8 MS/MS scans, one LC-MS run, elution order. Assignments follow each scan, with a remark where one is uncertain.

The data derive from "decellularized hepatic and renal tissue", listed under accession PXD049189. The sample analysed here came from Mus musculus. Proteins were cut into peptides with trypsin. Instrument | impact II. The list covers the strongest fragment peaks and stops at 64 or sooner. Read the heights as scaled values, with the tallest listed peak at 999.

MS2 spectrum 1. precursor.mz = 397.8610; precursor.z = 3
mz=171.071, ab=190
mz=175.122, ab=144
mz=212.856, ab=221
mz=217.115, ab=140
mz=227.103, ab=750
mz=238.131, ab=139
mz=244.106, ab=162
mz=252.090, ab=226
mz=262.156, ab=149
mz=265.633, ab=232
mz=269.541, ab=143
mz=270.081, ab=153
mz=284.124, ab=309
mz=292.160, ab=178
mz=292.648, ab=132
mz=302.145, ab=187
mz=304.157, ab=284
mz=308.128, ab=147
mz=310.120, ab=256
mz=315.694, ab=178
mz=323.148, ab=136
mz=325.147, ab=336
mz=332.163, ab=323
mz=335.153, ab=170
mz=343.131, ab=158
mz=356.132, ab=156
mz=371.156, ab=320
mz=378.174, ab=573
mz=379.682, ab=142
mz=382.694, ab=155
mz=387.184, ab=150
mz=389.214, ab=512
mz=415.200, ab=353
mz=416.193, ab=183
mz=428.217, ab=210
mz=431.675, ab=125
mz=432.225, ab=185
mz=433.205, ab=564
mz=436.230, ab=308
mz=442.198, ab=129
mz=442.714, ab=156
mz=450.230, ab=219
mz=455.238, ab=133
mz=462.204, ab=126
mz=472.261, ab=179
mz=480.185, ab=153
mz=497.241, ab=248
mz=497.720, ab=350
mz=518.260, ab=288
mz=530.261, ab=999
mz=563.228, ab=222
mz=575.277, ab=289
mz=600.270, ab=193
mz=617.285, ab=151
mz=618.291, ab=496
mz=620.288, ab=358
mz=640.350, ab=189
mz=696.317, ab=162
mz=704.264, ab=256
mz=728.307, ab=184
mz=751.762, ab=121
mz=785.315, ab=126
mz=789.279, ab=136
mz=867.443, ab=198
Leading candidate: KYPEGSPEER
Match probability: 99%
Share of listed intensity explained: 33% | Cleavages seen: 8 of 9 | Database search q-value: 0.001 | Protein's organism: Mus musculus | Measured neutral mass: 1190.561 Da | Order taken from the database: K1-Y2
Annotation:
| m/z | ion |
|---|---|
| 175.122 | y1 |
| 265.633 | y4^2 |
| 284.124 | internal PEG |
| 292.160 | b2 |
| 304.157 | y2 |
| 323.148 | b6-17^2 |
| 371.156 | internal PEGS |
| 389.214 | b3 |
| 415.200 | y3-18 |
| 433.205 | y3 |
| 442.198 | y8-17^2 |
| 518.260 | b4 |
| 530.261 | y4 |
| 575.277 | b5 |
| 600.270 | y5-17 |
| 617.285 | y5 |

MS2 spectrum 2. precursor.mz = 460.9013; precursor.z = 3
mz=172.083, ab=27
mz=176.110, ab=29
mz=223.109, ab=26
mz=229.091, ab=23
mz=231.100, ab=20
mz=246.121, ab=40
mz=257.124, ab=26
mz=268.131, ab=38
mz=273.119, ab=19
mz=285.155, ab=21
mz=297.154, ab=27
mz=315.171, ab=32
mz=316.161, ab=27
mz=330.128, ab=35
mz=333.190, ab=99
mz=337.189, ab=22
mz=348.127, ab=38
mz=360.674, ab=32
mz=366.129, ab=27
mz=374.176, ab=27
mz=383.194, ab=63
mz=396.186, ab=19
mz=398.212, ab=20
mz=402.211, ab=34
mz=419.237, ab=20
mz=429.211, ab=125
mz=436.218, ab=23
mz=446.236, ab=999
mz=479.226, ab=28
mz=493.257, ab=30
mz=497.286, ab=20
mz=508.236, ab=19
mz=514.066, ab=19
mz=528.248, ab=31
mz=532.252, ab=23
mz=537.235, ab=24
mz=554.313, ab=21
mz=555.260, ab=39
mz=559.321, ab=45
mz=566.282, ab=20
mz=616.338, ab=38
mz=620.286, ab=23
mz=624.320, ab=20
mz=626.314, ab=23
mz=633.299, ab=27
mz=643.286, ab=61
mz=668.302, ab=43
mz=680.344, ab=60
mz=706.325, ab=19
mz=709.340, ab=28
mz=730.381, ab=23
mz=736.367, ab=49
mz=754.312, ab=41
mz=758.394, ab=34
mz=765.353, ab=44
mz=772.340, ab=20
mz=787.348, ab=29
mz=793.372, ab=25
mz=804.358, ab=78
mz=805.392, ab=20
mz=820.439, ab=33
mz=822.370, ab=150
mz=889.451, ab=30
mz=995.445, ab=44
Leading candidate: GPP[Oxidation]GPAGTNGIP[Oxidation]GTR
Match probability: 35%
Measured neutral mass: 1379.682 Da
Annotation:
| m/z | ion |
|---|---|
| 268.131 | b3 |
| 273.119 | internal GTN |
| 285.155 | internal NGI |
| 316.161 | y3-17 |
| 333.190 | y3 |
| 396.186 | internal P[Oxidation]GPAG |
| 429.211 | y4-17 |
| 436.218 | y9-17^2 |
| 446.236 | y4 |
| 532.252 | b7-18 |
| 559.321 | y5 |
| 616.338 | y6 |
| 633.299 | b8-18 |
| 730.381 | y7 |
| 765.353 | b9 |
| 804.358 | b10-18 |
| 822.370 | b10 |

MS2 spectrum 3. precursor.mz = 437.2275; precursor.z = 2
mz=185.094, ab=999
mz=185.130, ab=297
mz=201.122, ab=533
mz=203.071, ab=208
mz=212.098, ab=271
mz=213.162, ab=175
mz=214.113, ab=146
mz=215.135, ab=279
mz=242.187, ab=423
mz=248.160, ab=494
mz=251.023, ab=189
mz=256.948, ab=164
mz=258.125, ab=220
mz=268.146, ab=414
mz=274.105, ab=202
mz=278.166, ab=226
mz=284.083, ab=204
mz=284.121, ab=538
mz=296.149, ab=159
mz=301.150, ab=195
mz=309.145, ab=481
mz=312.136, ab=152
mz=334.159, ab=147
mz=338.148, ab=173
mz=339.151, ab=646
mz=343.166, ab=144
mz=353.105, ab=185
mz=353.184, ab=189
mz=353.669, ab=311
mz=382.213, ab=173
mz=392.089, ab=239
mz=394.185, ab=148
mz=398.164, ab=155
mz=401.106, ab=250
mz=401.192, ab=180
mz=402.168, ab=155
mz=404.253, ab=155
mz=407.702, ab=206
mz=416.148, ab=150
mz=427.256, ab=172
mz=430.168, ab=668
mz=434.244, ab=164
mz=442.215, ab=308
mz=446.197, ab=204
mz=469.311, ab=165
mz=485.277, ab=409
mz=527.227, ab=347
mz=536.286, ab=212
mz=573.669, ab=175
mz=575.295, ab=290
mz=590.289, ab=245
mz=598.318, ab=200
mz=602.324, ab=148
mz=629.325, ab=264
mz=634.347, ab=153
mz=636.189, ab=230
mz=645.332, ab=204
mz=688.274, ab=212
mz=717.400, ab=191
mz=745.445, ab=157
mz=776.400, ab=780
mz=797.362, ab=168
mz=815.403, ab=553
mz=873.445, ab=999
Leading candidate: PDAWGVTK
Match probability: 95%
Share of listed intensity explained: 24% | Cleavages seen: 5 of 7 | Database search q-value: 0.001 | Protein's organism: Mus musculus | Measured neutral mass: 872.440 Da | Order taken from the database: D2-A3, T7-K8
Annotation:
| m/z | ion |
|---|---|
| 185.094 | a2 |
| 248.160 | y2 |
| 284.121 | b3 |
| 404.253 | y4 |
| 527.227 | b5 |
| 776.400 | y7 |
| 873.445 | precursor |

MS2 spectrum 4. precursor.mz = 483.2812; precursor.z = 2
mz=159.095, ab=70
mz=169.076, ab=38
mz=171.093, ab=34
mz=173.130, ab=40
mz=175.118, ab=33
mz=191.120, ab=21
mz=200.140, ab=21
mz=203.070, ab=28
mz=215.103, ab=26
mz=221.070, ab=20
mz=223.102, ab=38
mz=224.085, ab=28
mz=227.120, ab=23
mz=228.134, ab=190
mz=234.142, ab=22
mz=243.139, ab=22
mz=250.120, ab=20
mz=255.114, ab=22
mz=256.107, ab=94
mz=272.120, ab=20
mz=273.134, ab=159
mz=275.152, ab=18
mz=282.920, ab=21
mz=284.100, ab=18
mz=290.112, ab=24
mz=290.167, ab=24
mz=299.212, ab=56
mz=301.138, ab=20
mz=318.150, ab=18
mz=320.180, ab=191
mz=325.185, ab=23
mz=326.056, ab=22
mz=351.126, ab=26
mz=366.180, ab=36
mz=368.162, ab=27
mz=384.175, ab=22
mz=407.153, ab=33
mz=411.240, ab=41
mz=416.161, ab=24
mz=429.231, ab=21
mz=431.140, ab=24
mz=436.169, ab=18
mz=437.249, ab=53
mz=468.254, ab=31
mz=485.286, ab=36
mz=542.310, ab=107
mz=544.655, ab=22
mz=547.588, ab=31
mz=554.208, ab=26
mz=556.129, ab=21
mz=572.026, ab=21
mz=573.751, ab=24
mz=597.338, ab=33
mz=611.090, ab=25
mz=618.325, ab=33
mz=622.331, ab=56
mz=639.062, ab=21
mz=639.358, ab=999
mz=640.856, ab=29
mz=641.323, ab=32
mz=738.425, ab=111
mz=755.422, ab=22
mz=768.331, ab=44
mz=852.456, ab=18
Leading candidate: GGLVPGGPGVR
Match probability: 99%
Share of listed intensity explained: 53% | Cleavages seen: 5 of 10 | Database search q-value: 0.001 | Measured neutral mass: 964.548 Da | Order taken from the database: G1-L3, G7-V10
Annotation:
| m/z | ion |
|---|---|
| 175.118 | y1 |
| 200.140 | a3 |
| 228.134 | b3 |
| 320.180 | y7^2 |
| 366.180 | internal PGGPG |
| 411.240 | y4-17 |
| 468.254 | y5-17 |
| 485.286 | y5 |
| 542.310 | y6 |
| 622.331 | y7-17 |
| 639.358 | y7 |
| 738.425 | y8 |

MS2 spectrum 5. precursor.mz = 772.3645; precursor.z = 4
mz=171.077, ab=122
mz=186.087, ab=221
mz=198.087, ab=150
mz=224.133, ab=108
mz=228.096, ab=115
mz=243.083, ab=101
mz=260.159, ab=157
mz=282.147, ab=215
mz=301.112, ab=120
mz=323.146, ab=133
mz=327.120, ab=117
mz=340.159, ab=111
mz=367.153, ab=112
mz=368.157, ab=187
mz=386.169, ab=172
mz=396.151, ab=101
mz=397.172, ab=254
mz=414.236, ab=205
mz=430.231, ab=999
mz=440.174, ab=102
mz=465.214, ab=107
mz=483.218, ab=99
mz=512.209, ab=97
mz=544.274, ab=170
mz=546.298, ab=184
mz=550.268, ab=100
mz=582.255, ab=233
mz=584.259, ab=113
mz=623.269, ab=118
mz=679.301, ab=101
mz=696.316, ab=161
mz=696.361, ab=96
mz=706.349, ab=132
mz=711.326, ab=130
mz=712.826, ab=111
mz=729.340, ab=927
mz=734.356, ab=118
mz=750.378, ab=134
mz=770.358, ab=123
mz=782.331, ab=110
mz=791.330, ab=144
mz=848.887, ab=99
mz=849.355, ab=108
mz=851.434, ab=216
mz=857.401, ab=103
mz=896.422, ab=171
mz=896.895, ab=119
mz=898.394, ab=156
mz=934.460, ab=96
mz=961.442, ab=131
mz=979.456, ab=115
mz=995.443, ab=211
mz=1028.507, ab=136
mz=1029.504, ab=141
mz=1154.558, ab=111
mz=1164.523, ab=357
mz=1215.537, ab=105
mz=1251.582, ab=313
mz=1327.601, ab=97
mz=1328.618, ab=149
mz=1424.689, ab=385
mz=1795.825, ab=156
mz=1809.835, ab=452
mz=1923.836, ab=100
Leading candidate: GDSGPP[Oxidation]GPQGLQGIP[Oxidation]GTGGPP[Oxidation]GENGKP[Oxidation]GEP[Oxidation]GP[Oxidation]K
Match probability: 35%
Measured neutral mass: 3085.429 Da
Annotation:
| m/z | ion |
|---|---|
| 171.077 | internal P[Oxidation]G |
| 186.087 | internal QG |
| 260.159 | y2 |
| 301.112 | internal GEN |
| 340.159 | internal GPQG |
| 386.169 | internal P[Oxidation]GTGG |
| 396.151 | b5-18 |
| 397.172 | internal PP[Oxidation]GE |
| 430.231 | y4 |
| 483.218 | internal P[Oxidation]GTGGP |
| 711.326 | y7-18 |
| 712.826 | y14^2 |
| 729.340 | y7 |
| 791.330 | b9-18 |
| 848.887 | y18^2 |
| 896.422 | y19-18^2 |
| 896.895 | y19-17^2 |
| 961.442 | b11-18 |
| 979.456 | b11 |
| 1028.507 | y10 |
| 1029.504 | y10 M+1 |
| 1164.523 | b13 |
| 1327.601 | y13 |
| 1328.618 | y28-17^2 |
| 1424.689 | y14 |
| 1809.835 | y19 |

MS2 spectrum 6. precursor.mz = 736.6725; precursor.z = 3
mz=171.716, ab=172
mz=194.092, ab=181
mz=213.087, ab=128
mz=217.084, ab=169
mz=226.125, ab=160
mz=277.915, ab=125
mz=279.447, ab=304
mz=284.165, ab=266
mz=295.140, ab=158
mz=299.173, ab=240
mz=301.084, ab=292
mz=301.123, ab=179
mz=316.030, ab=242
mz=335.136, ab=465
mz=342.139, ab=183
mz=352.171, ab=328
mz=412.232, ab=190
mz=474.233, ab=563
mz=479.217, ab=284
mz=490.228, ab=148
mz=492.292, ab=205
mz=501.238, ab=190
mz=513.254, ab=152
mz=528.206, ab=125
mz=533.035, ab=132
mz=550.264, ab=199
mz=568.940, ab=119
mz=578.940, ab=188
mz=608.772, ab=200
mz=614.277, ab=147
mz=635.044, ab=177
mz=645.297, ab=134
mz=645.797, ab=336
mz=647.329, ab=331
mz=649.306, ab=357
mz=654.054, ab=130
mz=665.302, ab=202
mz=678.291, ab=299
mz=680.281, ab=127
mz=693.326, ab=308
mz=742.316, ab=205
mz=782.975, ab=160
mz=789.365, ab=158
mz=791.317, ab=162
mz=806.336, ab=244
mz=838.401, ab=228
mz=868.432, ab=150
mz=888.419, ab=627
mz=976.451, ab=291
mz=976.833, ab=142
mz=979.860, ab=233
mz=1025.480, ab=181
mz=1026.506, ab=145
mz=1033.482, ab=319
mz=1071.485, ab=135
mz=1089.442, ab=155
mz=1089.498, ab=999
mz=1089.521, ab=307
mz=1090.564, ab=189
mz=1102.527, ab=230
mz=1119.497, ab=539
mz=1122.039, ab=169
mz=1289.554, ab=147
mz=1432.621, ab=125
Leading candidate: GPAGPP[Oxidation]GPP[Oxidation]GASGSP[Oxidation]GLQGM[Oxidation]P[Oxidation]GER
Match probability: 30%
Measured neutral mass: 2206.996 Da
Annotation:
| m/z | ion |
|---|---|
| 299.173 | internal GLQ |
| 474.233 | y4 |
| 550.264 | b7 |
| 608.772 | y12-17^2 |
| 678.291 | y6 |
| 806.336 | y7 |
| 888.419 | b11 |
| 976.451 | y9 |
| 1071.485 | y10-18 |
| 1089.498 | y10 |
| 1119.497 | b14 |
| 1289.554 | b16 |

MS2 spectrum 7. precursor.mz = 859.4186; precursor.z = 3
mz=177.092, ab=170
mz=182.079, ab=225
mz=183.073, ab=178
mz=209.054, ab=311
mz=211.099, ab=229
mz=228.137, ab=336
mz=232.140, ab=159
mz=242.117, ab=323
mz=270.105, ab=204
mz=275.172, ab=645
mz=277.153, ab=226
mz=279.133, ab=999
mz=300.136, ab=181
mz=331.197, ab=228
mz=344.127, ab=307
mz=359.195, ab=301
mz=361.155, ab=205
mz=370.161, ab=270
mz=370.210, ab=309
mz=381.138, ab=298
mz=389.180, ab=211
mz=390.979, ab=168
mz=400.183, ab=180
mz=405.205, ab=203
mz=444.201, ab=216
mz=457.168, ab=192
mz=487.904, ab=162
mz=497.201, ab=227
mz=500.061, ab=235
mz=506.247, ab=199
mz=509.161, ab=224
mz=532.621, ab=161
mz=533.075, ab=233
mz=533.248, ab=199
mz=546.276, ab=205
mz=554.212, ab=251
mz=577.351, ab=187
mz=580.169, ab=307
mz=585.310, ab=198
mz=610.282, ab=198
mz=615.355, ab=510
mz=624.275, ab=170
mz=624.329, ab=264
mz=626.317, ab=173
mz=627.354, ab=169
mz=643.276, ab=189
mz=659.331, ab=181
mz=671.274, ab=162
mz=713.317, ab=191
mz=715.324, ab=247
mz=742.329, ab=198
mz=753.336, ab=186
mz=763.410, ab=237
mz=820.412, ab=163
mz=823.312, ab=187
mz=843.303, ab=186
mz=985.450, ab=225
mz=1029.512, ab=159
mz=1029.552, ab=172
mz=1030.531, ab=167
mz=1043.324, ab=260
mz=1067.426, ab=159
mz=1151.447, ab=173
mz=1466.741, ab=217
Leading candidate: GNDGAVGAAGPP[Oxidation]GPTGPTGPP[Oxidation]GFP[Oxidation]GAVGAK
Match probability: 30%
Measured neutral mass: 2575.234 Da
Annotation:
| m/z | ion |
|---|---|
| 275.172 | y3 |
| 344.127 | b4 |
| 497.201 | b6-17 |
| 554.212 | b7-17 |
| 585.310 | y13-18^2 |
| 615.355 | y7 |
| 624.275 | b8-18 |
| 713.317 | b9 |
| 753.336 | b10-17 |
| 1029.552 | y11 |

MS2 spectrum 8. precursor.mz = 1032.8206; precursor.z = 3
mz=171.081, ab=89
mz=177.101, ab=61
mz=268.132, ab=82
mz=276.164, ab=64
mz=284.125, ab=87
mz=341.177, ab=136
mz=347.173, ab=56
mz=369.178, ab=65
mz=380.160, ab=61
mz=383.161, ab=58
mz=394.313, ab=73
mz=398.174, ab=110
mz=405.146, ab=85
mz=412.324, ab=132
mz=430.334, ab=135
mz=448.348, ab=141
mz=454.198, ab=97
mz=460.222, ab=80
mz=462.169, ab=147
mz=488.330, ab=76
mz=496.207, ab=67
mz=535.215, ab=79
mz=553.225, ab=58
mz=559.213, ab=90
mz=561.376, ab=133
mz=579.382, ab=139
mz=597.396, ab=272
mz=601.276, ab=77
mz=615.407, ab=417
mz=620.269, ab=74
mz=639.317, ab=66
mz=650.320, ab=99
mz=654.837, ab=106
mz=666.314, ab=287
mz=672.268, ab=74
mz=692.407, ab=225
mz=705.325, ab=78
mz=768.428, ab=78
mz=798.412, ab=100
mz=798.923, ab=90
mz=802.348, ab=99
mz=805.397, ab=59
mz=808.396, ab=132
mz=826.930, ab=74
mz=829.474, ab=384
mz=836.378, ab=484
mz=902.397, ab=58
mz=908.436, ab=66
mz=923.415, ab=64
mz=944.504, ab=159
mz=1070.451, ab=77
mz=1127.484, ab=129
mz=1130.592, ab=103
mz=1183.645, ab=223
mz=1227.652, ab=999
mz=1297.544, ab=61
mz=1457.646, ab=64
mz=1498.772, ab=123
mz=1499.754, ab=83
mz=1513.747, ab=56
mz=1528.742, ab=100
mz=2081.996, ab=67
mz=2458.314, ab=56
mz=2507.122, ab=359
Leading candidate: GFP[Oxidation]GP[Oxidation]P[Oxidation]GPDGLP[Oxidation]GSM[Oxidation]GPP[Oxidation]GTPSVDHGFLVTR
Match probability: 15%
Also possible: GFP[Oxidation]GPP[Oxidation]GP[Oxidation]DGLP[Oxidation]GSM[Oxidation]GPP[Oxidation]GTPSVDHGFLVTR (confidence 15%); GFP[Oxidation]GP[Oxidation]P[Oxidation]GP[Oxidation]DGLP[Oxidation]GSMGPP[Oxidation]GTPSVDHGFLVTR (confidence 10%)
The fragments leave the site open.
Measured neutral mass: 3095.440 Da
Annotation under the best match:
| m/z | ion |
|---|---|
| 177.101 | a2 |
| 268.132 | internal P[Oxidation]GP |
| 276.164 | y2 |
| 284.125 | internal P[Oxidation]GP[Oxidation] |
| 369.178 | internal PP[Oxidation]GT |
| 405.146 | internal P[Oxidation]GSM[Oxidation] |
| 454.198 | internal P[Oxidation]GP[Oxidation]P[Oxidation]G |
| 462.169 | internal P[Oxidation]GSM[Oxidation]G |
| 496.207 | internal P[Oxidation]P[Oxidation]GPD |
| 553.225 | internal P[Oxidation]P[Oxidation]GPDG |
| 692.407 | y6 |
| 798.412 | y15^2 |
| 826.930 | y16^2 |
| 829.474 | y7 |
| 944.504 | y8 |
| 1130.592 | y10 |
| 1227.652 | y11 |
| 1297.544 | b14 |
| 1498.772 | y14 |